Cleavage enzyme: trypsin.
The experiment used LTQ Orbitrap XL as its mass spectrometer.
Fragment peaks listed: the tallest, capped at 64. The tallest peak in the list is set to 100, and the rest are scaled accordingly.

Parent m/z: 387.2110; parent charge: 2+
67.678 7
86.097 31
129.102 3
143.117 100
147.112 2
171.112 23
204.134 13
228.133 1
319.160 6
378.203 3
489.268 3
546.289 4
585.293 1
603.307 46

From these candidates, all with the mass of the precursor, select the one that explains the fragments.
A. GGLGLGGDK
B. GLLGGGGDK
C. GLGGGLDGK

Answer: C (GLGGGLDGK).

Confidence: confident
Explained peaks: 147.112 y1 +K, 204.134 y2 +G, 319.160 y3 +D, 489.268 y5 +GL, 546.289 y6 +G, 603.307 y7 +G, 171.112 b2 +GL, 228.133 b3 +G, 129.102 y1-H2O, 585.293 y7-H2O, 143.117 a2, 378.203 precursor-H2O²⁺, 86.097 Imm-L/I